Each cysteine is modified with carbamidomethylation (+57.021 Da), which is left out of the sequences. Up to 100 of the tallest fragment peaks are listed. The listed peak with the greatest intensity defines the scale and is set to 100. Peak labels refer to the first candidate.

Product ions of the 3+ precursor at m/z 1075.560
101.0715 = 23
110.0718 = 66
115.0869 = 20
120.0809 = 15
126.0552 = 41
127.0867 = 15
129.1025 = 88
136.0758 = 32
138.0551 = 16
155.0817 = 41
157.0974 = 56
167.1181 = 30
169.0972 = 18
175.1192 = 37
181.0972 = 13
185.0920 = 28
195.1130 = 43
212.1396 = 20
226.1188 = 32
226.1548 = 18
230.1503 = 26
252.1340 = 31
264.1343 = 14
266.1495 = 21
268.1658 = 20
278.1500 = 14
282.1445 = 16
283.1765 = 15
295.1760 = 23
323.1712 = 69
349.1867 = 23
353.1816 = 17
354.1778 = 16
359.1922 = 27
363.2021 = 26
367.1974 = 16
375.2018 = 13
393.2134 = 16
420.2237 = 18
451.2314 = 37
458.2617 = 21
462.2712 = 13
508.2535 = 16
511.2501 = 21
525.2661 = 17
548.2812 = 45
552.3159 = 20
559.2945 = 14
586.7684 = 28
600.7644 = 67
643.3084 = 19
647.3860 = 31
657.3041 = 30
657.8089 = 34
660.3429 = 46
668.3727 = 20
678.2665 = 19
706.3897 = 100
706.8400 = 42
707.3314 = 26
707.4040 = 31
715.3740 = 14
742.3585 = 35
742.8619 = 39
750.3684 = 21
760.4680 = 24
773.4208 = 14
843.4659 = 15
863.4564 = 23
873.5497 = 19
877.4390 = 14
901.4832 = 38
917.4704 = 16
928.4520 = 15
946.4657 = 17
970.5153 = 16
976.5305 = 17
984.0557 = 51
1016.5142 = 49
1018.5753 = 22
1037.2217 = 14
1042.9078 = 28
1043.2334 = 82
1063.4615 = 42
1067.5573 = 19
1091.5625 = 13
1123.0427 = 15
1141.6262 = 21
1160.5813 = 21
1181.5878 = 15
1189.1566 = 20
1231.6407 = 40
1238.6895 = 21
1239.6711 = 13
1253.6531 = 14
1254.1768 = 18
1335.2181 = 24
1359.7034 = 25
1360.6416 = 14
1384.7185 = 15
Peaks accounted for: 175.1192 [y1 +R], 559.2945 [y6], 660.3429 [y7 +T], 773.4208 [y8 +I], 901.4832 [y9 +Q], 1016.5142 [y10 +D], 1231.6407 [y12 +SK], 1359.7034 [y13 +Q], 984.0557 [y19^2+], 1067.5573 [y20^2+ +S[Phospho]], 230.1503 [b2 +TK], 359.1922 [b3 +E], 458.2617 [b4 +V], 750.3684 [b6 +YE], 863.4564 [b7 +L], 976.5305 [b8 +L], 1091.5625 [b9 +D], 1018.5753 [y20-98^2+], 1189.1566 [y23-98^2+], 1335.2181 [y25-98^2+], 212.1396 [b2-18], 1160.5813 [b10-98], 1042.9078 [prec-98^3+], 283.1765 [int PGK], 101.0715 [immonium Q], 136.0758 [immonium Y], 1043.2334 [prec-98^3+ 13C]
Match: TKEVYELLDS[Phospho]PGKVLLQSKDQITAGNAAR, probability 0.99
Modifications: phosphorylation on S10; Explained intensity: 28%; Bonds covered: 16 of 28; From protein: Bifunctional phosphoribosylaminoimidazole carboxylase/phosphoribosylaminoimidazole succinocarboxamide synthetase (PAICS, P22234)

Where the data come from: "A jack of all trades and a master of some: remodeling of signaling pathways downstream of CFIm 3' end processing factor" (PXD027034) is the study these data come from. Organism: Homo sapiens. Recorded for this sample: material: cultured cells (cell line). Mass spectrometer: Q Exactive HF.